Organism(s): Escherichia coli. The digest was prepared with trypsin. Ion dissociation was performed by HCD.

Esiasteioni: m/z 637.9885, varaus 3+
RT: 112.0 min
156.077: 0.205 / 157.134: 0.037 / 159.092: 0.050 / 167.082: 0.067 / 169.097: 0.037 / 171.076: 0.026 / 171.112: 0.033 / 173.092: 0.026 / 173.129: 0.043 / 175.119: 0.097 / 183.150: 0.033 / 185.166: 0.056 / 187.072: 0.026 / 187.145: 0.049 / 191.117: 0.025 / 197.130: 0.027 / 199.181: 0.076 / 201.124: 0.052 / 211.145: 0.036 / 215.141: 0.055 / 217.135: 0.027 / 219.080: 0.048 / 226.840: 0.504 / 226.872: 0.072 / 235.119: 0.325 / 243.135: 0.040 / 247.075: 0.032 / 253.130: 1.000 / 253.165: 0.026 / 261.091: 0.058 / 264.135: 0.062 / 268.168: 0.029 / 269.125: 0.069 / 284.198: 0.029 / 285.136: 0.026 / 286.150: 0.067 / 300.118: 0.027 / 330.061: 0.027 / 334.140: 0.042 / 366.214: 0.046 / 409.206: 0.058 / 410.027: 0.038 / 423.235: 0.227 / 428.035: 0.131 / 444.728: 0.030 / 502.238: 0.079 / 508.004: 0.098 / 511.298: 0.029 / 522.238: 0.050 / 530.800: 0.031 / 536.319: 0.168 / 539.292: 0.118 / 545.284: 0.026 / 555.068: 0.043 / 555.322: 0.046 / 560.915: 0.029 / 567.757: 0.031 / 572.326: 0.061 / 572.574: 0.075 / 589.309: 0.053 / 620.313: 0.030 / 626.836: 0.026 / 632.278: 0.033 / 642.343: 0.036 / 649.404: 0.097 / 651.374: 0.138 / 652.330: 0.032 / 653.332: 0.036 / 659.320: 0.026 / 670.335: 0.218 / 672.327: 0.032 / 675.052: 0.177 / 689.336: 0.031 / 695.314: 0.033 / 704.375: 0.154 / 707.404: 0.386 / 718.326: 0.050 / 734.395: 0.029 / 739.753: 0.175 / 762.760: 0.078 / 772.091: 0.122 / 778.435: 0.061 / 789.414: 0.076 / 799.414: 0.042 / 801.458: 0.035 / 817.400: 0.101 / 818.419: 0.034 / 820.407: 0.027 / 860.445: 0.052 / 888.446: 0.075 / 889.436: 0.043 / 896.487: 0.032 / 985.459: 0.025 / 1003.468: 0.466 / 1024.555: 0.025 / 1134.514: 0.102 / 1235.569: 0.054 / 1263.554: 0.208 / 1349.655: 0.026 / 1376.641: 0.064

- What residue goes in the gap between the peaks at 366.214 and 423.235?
  The spacing comes out at 57.021. That corresponds to glycine (G), residue mass 57.021.

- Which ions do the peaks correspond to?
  {"y1": 156.077, "y2": 253.130, "y3": 366.214, "y4": 423.235, "y5": 536.319, "y6": 649.404, "b2": 286.150, "b5": 539.292, "b6": 670.335, "b7": 817.400, "b7++": 409.206, "b8": 888.446, "b8++": 444.728, "b9": 1003.468, "b9++": 502.238, "b10": 1134.514, "b10++": 567.757, "b11": 1263.554, "b11++": 632.278, "b12": 1376.641, "y2-H2O": 235.119, "b2-NH3": 269.125, "b6-H2O": 652.330, "b9-H2O": 985.459, "a5": 511.298, "a6": 642.343, "a7": 789.414, "a8": 860.445, "internal IG": 171.112, "internal IP-CO": 183.150, "internal AD": 187.072, "internal IP": 211.145, "internal EL-CO": 215.141, "internal DM-CO": 219.080, "internal EL": 243.135, "internal DM": 247.075, "internal ME": 261.091, "internal GIP": 268.168, "internal LIG": 284.198, "internal FAD": 334.140}

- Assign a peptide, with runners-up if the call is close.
  ERPGVMFADMELIGIPH
ID confidence: 99%

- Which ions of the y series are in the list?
  y1, y2, y3, y4, y5 and y6.

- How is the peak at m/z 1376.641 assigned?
  The annotation at m/z 1376.641 is b12, which stands for the first 12 residues (ERPGVMFADMEL), charge 1+.